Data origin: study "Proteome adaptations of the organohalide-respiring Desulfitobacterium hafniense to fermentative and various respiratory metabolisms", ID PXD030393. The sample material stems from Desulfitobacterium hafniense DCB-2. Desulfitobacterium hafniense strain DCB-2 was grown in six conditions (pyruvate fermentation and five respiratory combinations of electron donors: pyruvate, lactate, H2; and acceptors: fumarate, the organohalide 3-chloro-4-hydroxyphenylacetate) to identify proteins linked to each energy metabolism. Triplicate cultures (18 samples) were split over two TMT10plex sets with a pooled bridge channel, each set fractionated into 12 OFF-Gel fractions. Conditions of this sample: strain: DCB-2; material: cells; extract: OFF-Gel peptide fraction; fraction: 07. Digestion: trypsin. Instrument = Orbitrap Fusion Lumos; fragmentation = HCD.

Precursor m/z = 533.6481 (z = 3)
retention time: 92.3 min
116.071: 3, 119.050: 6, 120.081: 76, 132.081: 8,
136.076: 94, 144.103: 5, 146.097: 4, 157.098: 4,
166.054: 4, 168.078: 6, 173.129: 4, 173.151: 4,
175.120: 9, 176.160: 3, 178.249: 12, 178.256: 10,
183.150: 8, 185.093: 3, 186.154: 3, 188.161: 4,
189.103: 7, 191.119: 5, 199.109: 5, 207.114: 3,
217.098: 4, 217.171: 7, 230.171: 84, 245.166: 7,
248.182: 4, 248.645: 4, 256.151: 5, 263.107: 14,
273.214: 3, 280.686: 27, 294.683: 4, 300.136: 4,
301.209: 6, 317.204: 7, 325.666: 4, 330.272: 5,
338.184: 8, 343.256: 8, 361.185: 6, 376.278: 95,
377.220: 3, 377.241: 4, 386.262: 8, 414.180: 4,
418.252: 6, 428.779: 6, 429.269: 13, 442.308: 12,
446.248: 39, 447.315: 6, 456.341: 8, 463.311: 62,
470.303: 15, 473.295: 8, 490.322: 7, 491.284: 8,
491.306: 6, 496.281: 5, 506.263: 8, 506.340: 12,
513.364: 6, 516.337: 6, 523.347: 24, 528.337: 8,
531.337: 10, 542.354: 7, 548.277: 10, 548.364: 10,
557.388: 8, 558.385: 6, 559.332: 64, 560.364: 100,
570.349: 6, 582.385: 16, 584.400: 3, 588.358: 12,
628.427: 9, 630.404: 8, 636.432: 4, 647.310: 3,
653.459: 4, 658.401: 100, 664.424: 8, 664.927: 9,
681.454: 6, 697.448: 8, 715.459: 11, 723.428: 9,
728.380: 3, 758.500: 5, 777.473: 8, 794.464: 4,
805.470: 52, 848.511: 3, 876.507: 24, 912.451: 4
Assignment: [TMT6plex]-SEIVFAYPSK[TMT6plex]
Assignment confidence: 0.99
PTMs: a TMT 6/10/11-plex tag on the N-terminus and a TMT 6/10/11-plex tag on K10
Formula: C70[13C]8H121N13[15N]2O20
Cleavages seen: 9 of 9
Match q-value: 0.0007
Species: Desulfitobacterium hafniense
Measured neutral mass: 1597.922 Da
Peak labels: [(120.081, "imm F"), (136.076, "imm Y"), (157.098, "int. PS-CO"), (185.093, "int. PS"), (230.171, "intact tag"), (280.686, "y3++"), (317.204, "b1"), (376.278, "y1"), (418.252, "a2"), (446.248, "b2"), (463.311, "y2"), (531.337, "a3"), (542.354, "y3-H2O"), (559.332, "b3"), (560.364, "y3"), (630.404, "a4"), (658.401, "b4"), (723.428, "y4"), (777.473, "a5"), (794.464, "y5"), (805.470, "b5"), (848.511, "a6"), (876.507, "b6")]